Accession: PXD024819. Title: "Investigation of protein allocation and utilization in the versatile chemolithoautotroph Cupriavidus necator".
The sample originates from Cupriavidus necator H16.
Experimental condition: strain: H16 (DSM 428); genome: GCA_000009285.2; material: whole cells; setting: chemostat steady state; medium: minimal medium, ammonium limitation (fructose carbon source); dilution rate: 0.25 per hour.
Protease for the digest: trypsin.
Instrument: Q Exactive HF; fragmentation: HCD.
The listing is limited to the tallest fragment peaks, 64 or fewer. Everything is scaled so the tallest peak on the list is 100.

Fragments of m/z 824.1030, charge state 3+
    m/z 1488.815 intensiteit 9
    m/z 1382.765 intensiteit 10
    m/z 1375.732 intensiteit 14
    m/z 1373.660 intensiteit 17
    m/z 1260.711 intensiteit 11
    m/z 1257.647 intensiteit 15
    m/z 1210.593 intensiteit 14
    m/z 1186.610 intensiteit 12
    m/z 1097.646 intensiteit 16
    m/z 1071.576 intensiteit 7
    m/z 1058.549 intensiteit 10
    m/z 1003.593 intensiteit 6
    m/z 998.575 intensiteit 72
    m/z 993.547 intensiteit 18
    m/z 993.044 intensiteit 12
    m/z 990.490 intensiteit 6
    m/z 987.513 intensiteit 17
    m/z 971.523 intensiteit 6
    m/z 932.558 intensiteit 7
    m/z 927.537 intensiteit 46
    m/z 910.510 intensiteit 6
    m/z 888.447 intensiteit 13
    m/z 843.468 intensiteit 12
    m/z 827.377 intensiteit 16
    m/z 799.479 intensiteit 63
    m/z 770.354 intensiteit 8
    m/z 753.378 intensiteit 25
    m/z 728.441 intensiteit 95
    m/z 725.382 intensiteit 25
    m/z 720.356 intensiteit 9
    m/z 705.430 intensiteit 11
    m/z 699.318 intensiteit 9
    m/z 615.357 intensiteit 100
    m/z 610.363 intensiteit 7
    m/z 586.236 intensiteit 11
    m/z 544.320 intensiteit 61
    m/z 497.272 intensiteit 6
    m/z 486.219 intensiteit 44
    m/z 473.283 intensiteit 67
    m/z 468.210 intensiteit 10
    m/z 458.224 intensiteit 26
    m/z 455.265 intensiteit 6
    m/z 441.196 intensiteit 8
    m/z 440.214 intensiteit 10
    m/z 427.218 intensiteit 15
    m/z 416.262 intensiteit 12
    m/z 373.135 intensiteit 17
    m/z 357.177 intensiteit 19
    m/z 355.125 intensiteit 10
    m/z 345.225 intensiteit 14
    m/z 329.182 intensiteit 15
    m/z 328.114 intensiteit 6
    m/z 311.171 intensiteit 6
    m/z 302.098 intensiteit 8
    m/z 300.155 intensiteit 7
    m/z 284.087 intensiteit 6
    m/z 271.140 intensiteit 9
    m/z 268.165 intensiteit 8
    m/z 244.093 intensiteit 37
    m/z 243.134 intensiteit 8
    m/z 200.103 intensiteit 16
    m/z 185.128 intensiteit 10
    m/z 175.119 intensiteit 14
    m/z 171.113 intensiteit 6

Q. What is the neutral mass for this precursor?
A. 2469.287 Da. Working: subtract the proton mass 1.00728 from the m/z, then multiply by 3.

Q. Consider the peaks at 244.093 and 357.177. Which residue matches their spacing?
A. Observed difference: 113.084. Matching residue: leucine or isoleucine (L/I). Residue mass: 113.084.

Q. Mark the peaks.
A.
175.119  y1
345.225  y3
416.262  y4
473.283  y5
544.320  y6
615.357  y7
728.441  y8
799.479  y9
927.537  y10
998.575  y11
1097.646  y12
1260.711  y13
1375.732  y14
1488.815  y15
993.044  y21²⁺
244.093  b3
357.177  b4
486.219  b5
753.378  b8
1210.593  b13
1373.660  b14
910.510  y10-NH3
468.210  b5-H2O
329.182  a4
458.224  a5
725.382  a8
171.113  int(AV)
185.128  int(AL)
200.103  int(AQ)
243.134  int(LE)
268.165  int(PAV)
271.140  int(AQA)
300.155  int(DAL)
497.272  int(PAVGTA)
993.547  y21²⁺ iso1

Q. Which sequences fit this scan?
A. GDALEPAVGTALDYVAQAIAAGAGLR
Match probability: 0.99

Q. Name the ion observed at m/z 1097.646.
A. m/z 1097.646 is labelled y12, which refers to the last 12 residues (VAQAIAAGAGLR), charge 1+.

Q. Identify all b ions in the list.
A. b3, b4, b5, b8, b13 and b14.